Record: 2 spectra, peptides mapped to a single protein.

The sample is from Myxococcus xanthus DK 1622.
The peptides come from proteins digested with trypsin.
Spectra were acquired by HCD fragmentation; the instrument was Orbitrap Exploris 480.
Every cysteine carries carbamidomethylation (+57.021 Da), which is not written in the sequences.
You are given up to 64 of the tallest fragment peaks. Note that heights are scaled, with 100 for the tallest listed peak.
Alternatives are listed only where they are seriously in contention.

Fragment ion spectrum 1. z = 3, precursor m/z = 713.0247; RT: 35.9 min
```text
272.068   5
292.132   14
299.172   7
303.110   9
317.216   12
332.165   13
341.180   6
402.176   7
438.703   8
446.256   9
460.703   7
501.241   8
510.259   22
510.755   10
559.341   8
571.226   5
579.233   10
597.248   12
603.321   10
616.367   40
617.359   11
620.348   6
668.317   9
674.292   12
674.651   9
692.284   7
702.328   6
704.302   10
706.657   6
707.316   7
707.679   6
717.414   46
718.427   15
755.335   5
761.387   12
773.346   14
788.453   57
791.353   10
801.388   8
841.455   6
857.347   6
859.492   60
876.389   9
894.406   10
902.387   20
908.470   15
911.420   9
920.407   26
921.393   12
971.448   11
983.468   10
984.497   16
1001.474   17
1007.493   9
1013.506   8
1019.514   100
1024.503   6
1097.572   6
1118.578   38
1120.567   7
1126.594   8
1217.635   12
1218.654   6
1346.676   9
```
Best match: SMLSDGTVEVVCAATGLEGLK
Confidence: 99%
Other candidates: nothing close
Assignments: 303.110 CAA internal; 317.216 y3; 332.165 b3; 402.176 VCAA internal; 446.256 y4; 510.259 y10^2; 559.341 y5; 616.367 y6; 674.292 b7-H2O; 692.284 b7; 717.414 y7; 773.346 b8-H2O; 788.453 y8; 791.353 b8; 841.455 y9-H2O; 859.492 y9; 902.387 b9-H2O; 920.407 b9; 1001.474 b10-H2O; 1019.514 y10; 1118.578 y11; 1217.635 y12; 1346.676 y13

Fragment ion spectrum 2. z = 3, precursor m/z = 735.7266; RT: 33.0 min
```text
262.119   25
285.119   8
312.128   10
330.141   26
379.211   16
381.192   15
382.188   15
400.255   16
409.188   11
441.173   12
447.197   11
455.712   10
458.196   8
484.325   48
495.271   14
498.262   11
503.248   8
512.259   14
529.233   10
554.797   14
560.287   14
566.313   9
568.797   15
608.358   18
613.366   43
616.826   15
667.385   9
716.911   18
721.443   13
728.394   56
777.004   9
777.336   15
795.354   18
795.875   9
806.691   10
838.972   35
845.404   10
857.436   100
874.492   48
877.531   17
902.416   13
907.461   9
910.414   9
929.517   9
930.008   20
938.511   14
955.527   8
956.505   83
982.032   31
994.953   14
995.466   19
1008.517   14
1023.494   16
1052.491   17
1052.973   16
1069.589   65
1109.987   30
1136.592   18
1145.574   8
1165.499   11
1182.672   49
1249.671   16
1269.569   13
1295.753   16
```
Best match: AGNSQAPFHILLVEDEPVIR
Confidence: 99%
Other candidates: nothing close
Assignments: 312.128 b4-H2O; 330.141 b4; 382.188 PFH internal; 441.173 b5-NH3; 447.197 b9-NH3^2; 455.712 b9^2; 458.196 b5; 484.325 y4; 495.271 PFHI internal; 503.248 b10-H2O^2; 512.259 b10^2; 529.233 b6; 560.287 b11-NH3^2; 568.797 b11^2; 608.358 PFHIL internal; 613.366 y5; 616.826 b12-NH3^2; 716.911 y12^2; 721.443 PFHILL internal; 728.394 y6; 838.972 y14^2; 857.436 y7; 874.492 y15^2; 910.414 b9; 929.517 y16-H2O^2; 930.008 y16-NH3^2; 938.511 y16^2; 956.505 y8; 982.032 y17^2; 1023.494 b10; 1069.589 y9; 1136.592 b11; 1182.672 y10; 1249.671 b12; 1295.753 y11
Likely also present: GFGFIAQDDGGADVFCHHTAIQTDGFR/4 at m/z 735.58, with 262.119 b3; 379.211 y3; 409.188 b4; 907.461 y8; 1008.517 y9; 1145.574 y10

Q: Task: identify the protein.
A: Response regulator (MXAN_5656, Q1D0M9).

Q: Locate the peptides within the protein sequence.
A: AGNSQAPFHILLVEDEPVIR (2-21), SMLSDGTVEVVCAATGLEGLK (26-46).

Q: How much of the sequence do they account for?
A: They cover 41 of 133 residues (31%).